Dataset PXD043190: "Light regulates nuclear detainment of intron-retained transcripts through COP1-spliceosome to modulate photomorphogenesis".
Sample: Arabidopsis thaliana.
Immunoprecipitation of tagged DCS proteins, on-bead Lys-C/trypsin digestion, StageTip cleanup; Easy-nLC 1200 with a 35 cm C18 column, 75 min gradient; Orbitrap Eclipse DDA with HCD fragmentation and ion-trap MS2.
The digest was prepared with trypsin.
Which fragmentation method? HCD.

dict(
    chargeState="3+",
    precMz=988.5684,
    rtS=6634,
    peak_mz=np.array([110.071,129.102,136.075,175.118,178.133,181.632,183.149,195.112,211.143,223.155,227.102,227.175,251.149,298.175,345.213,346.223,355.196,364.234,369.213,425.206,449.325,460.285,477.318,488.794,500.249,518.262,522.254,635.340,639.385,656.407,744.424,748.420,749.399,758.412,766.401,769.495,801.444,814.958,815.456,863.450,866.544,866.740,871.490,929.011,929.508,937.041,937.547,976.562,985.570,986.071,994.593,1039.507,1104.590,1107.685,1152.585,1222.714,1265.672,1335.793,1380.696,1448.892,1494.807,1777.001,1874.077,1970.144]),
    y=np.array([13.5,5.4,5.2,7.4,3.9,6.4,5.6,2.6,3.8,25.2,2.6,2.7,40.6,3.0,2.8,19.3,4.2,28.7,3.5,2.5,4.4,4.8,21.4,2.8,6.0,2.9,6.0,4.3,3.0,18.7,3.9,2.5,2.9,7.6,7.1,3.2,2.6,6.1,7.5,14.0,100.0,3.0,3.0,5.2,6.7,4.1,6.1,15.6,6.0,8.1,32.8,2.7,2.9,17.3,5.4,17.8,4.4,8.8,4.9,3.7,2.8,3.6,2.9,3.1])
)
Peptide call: HLILPEKYPPPTELLDLQPLPVTALR, very high
Monoisotopic mass: 2962.6896 Da | Precursor mass error: -2.1 ppm | Share of listed intensity explained: 82% | Bonds covered: 15 of 25
Fragment ions:
175.118	y1
460.285	y4
656.407	y6
769.495	y7
866.544	y8
994.593	y9
1107.685	y10
1222.714	y11
1335.793	y12
1448.892	y13
937.041	y17²⁺
1970.144	y18
251.149	b2
364.234	b3
477.318	b4
758.412	b13²⁺
814.958	b14²⁺
871.490	b15²⁺
929.011	b16²⁺
639.385	y6-NH3
346.223	b3-H2O
976.562	b8-H2O
749.399	b13-H2O²⁺
223.155	a2
449.325	a4
183.149	LP-CO internal
195.112	PP internal
211.143	LP internal
227.102	PE internal
227.175	LI internal
298.175	PVT internal
355.196	PEK internal
369.213	PVTA internal
425.206	PPTE internal
518.262	PEKY internal
522.254	PPPTE internal
635.340	PPPTEL internal
110.071	Imm-H
136.075	Imm-Y
815.456	b14²⁺ 13C
929.508	b16²⁺ 13C
937.547	y17²⁺ 13C